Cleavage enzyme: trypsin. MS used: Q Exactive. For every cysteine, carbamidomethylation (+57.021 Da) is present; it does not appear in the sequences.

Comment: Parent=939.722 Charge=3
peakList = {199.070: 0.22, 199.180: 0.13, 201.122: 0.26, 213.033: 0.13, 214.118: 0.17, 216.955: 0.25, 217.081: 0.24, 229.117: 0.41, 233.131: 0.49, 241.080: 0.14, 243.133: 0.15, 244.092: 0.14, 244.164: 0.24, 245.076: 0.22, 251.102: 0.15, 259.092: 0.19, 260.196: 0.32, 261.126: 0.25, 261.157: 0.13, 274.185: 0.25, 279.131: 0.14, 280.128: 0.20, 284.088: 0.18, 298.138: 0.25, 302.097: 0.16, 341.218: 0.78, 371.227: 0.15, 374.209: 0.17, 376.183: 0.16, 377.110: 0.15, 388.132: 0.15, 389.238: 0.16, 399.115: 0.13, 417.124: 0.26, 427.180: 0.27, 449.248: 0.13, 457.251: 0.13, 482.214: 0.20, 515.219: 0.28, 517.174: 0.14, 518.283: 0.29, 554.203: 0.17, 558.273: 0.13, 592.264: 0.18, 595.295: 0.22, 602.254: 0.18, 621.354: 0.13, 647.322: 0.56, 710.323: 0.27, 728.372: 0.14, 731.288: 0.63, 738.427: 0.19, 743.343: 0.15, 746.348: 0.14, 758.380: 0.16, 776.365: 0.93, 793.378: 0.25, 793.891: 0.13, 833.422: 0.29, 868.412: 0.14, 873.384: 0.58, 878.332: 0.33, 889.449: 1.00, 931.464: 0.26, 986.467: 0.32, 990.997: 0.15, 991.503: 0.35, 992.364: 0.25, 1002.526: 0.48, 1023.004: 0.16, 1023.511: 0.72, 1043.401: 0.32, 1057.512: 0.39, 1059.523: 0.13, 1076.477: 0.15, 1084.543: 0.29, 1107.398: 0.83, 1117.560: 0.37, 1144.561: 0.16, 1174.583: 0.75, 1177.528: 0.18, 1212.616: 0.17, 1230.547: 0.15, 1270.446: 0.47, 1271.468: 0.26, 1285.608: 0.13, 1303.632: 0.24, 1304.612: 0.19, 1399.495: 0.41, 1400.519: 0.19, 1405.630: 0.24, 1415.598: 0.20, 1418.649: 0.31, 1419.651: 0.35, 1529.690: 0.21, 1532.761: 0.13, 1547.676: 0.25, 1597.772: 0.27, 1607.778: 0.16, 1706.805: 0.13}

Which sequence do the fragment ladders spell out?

Neutral mass 2816.144 Da (precursor m/z 939.722, 3+).

From a start of water plus a proton (19.018), the y ions read from the C-terminal end:
y2 260.196: +241.178 = maybe K + L/I; order not shown
y3 389.238: +129.042 = E
y4 518.283: +129.045 = E
y5 647.322: +129.039 = E
y6 776.365: +129.043 = E
y7 889.449: +113.084 = L/I
y8 1002.526: +113.077 = L/I
y9 1117.560: +115.034 = D
y10 1174.583: +57.023 = G
y11 1303.632: +129.049 = E
y12 1418.649: +115.017 = D
y13 1547.676: +129.027 = E
How far from the last y ion to MH+? 1269.48 = residues not identified by this step

From the N-terminus, the b series, with one proton (1.007) as its origin:
b? 515.219: +514.212 = residues not identified by this step
b? 602.254: +87.035 = S
b? 731.288: +129.034 = E
b? 878.332: +147.044 = M(+15.99)
b? 992.364: +114.032 = N
b? 1107.398: +115.034 = D
b? 1270.446: +163.048 = Y
b? 1399.495: +129.049 = E

Sequence with mass gaps: (514.212 Da)SEM[Oxidation]NDYEDEGDLLEEEE(241.178 Da). Leu and Ile weigh the same, so both are written L.

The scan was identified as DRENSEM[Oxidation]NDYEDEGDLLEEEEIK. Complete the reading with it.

514.212 = DREN (calculated 514.214)
241.178 = IK (calculated 241.179)
Total: 2816.145 Da calculated, 2816.144 Da from the precursor.

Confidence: 99%
Fragment annotation:
260.196,y2
284.088,DEG-H2O internal
302.097,DEG internal
371.227,y3-H2O
377.110,M[Oxidation]ND internal
388.132,EEE internal
389.238,y3
417.124,DEGD internal
515.219,b4
517.174,EEEE internal
518.283,y4
554.203,b9++
602.254,b5
647.322,y5
731.288,b6
776.365,y6
878.332,b7
889.449,y7
992.364,b8
1002.526,y8
1043.401,b9-CH4SO
1107.398,b9
1117.560,y9
1174.583,y10
1270.446,b10
1285.608,y11-H2O
1303.632,y11
1399.495,b11
1418.649,y12
1419.651,y12 13C
1529.690,y13-H2O
1547.676,y13